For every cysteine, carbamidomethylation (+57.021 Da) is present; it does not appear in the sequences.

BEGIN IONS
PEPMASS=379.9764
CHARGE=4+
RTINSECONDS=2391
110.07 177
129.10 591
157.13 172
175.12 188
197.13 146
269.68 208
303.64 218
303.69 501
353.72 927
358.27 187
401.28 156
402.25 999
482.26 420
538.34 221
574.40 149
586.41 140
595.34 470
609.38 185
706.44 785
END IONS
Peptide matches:
1) ELKELTPPAHLIR: 0.99
Modifications: none
Elemental formula: C69H117N19O19
Calculated monoisotopic mass: 1515.8773 Da
Precursor mass error: -0.5 ppm
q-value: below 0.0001
Peak annotations: H immonium (110.07), y1 (175.12), y4++ (269.68), y6++ (353.72), y3 (401.28), y7++ (402.25), b4-H2O (482.26), y4 (538.34), b5-H2O (595.34), y5 (609.38), y6 (706.44)

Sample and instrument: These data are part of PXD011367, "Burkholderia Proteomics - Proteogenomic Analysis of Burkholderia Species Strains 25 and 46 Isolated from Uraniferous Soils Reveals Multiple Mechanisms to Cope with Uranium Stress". The sample was prepared from Burkholderia sp. H5.7(2011). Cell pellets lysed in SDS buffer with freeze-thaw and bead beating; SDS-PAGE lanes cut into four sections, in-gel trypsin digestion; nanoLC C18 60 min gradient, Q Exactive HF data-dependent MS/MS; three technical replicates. Sample details: strain: SRS-46; genome: SAMN08567954; material: cells; treatment: untreated (no uranium); dose: 0 µM uranium; time: 1 day; medium: 4 M medium with 0.04% yeast extract. The digestion used trypsin.